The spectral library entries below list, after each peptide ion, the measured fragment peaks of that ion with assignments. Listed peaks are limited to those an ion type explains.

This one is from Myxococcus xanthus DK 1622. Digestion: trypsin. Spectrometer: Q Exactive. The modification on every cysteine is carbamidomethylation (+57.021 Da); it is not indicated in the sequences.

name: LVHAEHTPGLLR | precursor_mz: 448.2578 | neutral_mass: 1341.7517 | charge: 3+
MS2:
110.072 (rel. int. 7603) [imm. H]
175.119 (rel. int. 3909) [y1+]
185.165 (rel. int. 5913) [a2+]
278.184 (rel. int. 4951) [y5++]
320.135 (rel. int. 1047) [int. HAE-H2O]
338.145 (rel. int. 1225) [int. HAE]
344.184 (rel. int. 1494) [b6++]
350.218 (rel. int. 1201) [b3+]
388.234 (rel. int. 1270) [y7-H2O++]
458.309 (rel. int. 3215) [y4+]
488.272 (rel. int. 1580) [y9-H2O++]
550.294 (rel. int. 1175) [b5+]
555.362 (rel. int. 10000) [y5+]
556.802 (rel. int. 1769) [y10-H2O++]
565.807 (rel. int. 1521) [y10++]
Estimated confidence: confident, 99%

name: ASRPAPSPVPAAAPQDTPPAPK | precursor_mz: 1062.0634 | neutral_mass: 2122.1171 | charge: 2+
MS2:
147.113 (rel. int. 337) [y1+]
195.113 (rel. int. 590) [int. PP]
226.119 (rel. int. 578) [int. PQ]
226.155 (rel. int. 1055) [y2-H2O+]
240.134 (rel. int. 368) [int. PAA]
244.166 (rel. int. 4426) [y2+]
266.150 (rel. int. 3203) [int. PAP]
315.175 (rel. int. 1110) [b3+]
341.147 (rel. int. 553) [int. PQD]
367.199 (rel. int. 359) [int. TPPA]
381.214 (rel. int. 899) [int. PSPV]
412.256 (rel. int. 1285) [y4+]
442.193 (rel. int. 646) [int. PQDT]
509.309 (rel. int. 10000) [y5+]
610.357 (rel. int. 5810) [y6+]
807.912 (rel. int. 654) [b17++]
835.478 (rel. int. 799) [a9+]
847.436 (rel. int. 337) [b18-H2O++]
863.470 (rel. int. 1785) [b9+]
950.497 (rel. int. 1459) [y9+]
1031.554 (rel. int. 580) [b11+]
1053.060 (rel. int. 1650) [precursor-H2O++]
1102.601 (rel. int. 985) [b12+]
1145.639 (rel. int. 955) [a13+]
1173.635 (rel. int. 3536) [b13+]
1260.667 (rel. int. 976) [y13+]
1398.732 (rel. int. 358) [b15+]
1513.774 (rel. int. 9702) [b16+]
1586.821 (rel. int. 342) [a17+]
1596.830 (rel. int. 682) [b17-H2O+]
1614.829 (rel. int. 5102) [b17+]
1851.961 (rel. int. 620) [a20+]
1879.976 (rel. int. 2318) [b20+]
Estimated confidence: confident, 99%